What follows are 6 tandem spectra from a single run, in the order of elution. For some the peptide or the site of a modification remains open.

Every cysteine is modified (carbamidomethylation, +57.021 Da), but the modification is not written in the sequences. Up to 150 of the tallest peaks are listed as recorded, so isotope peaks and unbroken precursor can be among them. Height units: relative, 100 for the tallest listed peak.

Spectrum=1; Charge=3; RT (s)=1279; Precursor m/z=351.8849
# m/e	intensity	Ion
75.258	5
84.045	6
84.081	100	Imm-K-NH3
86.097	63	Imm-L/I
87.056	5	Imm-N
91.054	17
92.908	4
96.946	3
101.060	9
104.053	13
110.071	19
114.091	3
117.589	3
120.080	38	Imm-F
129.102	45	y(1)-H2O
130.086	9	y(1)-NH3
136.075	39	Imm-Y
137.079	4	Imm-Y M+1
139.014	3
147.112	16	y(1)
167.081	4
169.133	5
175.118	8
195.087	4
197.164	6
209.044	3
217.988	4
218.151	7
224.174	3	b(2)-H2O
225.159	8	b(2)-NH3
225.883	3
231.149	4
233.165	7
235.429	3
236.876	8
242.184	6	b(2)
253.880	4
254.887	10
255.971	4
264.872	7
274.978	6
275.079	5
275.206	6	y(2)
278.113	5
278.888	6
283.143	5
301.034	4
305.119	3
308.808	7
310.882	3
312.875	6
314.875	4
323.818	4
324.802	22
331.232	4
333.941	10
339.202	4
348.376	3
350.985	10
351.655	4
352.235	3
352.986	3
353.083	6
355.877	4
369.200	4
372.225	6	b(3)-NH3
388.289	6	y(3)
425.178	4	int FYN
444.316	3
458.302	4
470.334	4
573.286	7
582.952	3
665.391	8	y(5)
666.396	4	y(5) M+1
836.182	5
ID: KLFYNLKK
P(correct): 80%
Other possibilities: something unlisted (20%)
Precursor neutral mass: 1052.633 Da

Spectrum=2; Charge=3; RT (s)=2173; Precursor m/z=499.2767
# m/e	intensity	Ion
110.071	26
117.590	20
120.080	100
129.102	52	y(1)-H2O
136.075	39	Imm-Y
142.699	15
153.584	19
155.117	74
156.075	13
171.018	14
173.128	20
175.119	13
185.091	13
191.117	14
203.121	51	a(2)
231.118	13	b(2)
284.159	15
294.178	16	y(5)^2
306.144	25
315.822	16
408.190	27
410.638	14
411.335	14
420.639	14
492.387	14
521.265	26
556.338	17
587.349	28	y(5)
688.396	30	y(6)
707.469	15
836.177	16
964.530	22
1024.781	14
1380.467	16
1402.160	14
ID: VMTSIYLTPSQKK
P(correct): 90%
Monoisotopic mass: 1494.8116 Da
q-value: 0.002
Precursor neutral mass: 1494.808 Da

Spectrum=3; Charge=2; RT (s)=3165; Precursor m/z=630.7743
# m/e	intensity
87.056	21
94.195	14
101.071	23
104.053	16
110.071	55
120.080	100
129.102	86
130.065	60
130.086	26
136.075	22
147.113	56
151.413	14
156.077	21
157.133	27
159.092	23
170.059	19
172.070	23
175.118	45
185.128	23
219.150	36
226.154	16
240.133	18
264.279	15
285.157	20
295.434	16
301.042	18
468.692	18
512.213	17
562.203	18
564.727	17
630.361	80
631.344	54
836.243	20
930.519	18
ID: no reliable match
Precursor neutral mass: 1259.534 Da

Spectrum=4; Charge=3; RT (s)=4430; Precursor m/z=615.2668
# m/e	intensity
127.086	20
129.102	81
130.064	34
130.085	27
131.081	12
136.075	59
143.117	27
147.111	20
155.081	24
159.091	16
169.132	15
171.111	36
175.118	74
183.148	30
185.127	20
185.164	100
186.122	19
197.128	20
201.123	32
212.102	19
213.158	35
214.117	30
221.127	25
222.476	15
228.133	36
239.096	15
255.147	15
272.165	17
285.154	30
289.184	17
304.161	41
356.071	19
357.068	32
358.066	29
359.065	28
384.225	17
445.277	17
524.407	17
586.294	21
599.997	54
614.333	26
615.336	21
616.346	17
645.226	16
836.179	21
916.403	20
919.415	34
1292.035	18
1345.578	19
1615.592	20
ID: none found
Precursor neutral mass: 1842.779 Da

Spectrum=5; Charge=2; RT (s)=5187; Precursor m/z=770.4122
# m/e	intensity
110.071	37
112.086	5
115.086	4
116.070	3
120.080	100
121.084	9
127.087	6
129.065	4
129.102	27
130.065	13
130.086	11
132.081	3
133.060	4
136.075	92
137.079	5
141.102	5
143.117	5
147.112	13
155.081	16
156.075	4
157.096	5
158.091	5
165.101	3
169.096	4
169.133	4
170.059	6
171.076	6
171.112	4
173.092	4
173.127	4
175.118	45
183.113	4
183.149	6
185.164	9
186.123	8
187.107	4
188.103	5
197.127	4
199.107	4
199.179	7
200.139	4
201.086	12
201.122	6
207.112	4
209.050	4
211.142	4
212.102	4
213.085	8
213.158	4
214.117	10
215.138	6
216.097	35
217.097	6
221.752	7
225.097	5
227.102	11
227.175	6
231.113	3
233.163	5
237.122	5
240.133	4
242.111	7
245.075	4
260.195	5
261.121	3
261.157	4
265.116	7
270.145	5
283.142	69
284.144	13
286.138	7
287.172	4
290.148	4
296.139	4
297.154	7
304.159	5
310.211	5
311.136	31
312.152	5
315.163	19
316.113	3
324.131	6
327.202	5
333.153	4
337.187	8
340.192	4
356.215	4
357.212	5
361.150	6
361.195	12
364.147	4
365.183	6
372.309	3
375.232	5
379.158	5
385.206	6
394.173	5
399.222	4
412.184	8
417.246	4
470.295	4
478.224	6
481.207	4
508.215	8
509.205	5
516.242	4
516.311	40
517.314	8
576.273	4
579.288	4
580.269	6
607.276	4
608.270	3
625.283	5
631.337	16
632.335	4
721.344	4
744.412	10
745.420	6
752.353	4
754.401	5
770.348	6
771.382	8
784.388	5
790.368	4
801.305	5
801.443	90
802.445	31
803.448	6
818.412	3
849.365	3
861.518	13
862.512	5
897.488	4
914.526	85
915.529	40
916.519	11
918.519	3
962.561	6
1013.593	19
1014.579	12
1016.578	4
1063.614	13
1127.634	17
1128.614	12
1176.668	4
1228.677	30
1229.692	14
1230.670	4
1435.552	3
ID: no peptide assigned
Precursor neutral mass: 1538.810 Da

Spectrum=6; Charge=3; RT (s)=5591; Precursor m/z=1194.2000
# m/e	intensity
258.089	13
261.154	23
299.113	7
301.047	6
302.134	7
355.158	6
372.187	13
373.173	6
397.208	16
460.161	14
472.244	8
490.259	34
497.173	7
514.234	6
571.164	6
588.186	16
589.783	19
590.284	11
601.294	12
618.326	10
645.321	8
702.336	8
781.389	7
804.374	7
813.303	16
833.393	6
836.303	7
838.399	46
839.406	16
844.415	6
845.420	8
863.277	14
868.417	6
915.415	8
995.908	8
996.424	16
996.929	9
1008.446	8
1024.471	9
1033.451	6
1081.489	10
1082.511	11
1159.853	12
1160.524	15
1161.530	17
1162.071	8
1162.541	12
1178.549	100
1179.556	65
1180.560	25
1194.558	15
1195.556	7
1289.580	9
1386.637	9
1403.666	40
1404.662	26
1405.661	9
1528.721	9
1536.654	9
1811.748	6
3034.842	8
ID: no confident match
Precursor neutral mass: 3579.578 Da

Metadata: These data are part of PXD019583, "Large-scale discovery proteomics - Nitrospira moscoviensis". The sample was sourced from Nitrospira moscoviensis. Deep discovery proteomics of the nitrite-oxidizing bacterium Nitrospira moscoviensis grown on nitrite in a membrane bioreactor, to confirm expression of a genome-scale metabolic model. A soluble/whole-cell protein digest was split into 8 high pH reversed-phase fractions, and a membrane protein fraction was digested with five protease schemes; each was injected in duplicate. Sample conditions: run type: fraction series; strain: M-1; genome: NZ_CP011801.1; material: cells; medium: NOB mineral salts medium with nitrite; setting: membrane bioreactor, steady state; extract: soluble protein fraction, high pH reversed-phase fractionated; fraction: high pH fraction 6. Enzymatic digestion was performed using trypsin. Spectrometer: Q Exactive.